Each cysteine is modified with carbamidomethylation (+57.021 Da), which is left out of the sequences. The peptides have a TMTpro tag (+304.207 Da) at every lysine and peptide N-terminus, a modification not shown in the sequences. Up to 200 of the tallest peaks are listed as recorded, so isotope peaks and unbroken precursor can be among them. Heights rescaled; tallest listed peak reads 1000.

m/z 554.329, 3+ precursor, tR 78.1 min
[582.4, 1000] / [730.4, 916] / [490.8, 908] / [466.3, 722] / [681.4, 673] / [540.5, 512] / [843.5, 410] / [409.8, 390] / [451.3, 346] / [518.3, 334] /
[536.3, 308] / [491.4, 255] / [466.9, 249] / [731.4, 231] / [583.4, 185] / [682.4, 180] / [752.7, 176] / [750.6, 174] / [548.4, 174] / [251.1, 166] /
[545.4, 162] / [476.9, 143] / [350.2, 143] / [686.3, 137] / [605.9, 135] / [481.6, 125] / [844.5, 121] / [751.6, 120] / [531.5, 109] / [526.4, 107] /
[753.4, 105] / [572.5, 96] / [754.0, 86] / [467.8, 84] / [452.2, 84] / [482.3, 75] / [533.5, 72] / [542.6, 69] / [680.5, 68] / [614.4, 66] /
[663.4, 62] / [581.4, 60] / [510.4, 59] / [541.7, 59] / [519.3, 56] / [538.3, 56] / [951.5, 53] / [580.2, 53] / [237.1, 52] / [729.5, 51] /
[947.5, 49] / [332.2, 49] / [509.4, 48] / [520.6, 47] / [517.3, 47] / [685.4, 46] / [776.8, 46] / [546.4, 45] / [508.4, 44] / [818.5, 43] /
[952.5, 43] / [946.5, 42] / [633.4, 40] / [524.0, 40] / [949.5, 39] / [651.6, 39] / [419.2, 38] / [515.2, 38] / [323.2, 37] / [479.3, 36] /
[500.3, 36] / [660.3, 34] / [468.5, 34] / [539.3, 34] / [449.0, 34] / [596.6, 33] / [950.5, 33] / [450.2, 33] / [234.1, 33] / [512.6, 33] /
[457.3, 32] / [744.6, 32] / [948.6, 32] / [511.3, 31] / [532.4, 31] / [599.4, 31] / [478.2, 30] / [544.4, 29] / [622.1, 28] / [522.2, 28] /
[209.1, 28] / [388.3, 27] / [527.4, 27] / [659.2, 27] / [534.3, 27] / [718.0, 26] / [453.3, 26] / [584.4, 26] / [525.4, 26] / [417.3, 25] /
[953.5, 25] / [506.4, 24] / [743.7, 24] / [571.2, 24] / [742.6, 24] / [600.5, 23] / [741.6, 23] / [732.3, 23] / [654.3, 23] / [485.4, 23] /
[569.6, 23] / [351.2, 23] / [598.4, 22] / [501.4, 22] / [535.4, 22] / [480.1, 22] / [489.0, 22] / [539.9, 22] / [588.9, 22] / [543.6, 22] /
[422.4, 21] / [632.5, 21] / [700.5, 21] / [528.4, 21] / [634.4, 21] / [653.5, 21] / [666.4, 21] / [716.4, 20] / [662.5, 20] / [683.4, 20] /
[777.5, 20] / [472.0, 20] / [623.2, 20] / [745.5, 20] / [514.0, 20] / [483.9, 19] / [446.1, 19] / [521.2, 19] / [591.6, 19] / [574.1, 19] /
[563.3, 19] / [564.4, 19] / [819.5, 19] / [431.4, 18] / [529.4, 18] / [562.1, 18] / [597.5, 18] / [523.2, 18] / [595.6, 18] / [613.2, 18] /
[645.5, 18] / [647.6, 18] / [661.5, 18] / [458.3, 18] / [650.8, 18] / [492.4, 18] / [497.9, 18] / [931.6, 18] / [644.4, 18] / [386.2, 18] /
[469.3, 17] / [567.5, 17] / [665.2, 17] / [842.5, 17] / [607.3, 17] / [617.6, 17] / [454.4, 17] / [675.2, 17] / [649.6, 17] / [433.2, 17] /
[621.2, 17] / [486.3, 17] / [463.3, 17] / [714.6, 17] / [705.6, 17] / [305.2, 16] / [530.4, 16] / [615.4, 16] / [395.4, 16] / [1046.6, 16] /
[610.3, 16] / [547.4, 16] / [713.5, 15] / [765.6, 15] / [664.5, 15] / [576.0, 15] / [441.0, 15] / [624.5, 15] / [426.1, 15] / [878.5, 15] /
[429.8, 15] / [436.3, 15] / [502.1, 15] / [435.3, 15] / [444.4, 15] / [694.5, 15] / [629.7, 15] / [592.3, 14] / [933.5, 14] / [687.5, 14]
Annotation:
* 451.3 = y1
* 582.4 = y2
* 681.4 = y3
* 818.5 = y4
* 409.8 = y4^2
* 466.3 = y5^2
* 572.5 = y7^2
* 419.2 = b1
* 518.3 = b2
* 730.4 = b4
* 843.5 = b5
* 490.8 = b6^2
* 540.5 = b7^2
* 605.9 = b8^2
* 531.5 = b7-H2O^2
* 548.4 = p-H2O^3
* 452.2 = y1 isotope
* 519.3 = b2 isotope
* 583.4 = y2 isotope
* 682.4 = y3 isotope
* 731.4 = b4 isotope
* 819.5 = y4 isotope
* 844.5 = b5 isotope
Sequences that fit:
#1 NVPN(deam)LHVMK	0.98
Mods: deamidation on N4
Elemental formula: C62[13C]14H127N15[15N]4O19S
Share of listed intensity explained: 53%
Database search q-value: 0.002
Observed mass: 1659.965 Da
Stretches of unproven order: P3-N4

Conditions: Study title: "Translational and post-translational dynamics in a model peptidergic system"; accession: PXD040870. In terms of species, the sample is from Rattus norvegicus. The sample: strain: Sprague Dawley; material: supraoptic nucleus (neuronal cell bodies); group: treatments mixed within TMT plex: control and 48 h water deprivation; fraction: 13. Protein cleavage by trypsin. The fragmentation method was CID, and the measurements were made on Orbitrap Fusion Lumos. Expect fragment mass errors of up to 0.5 m/z.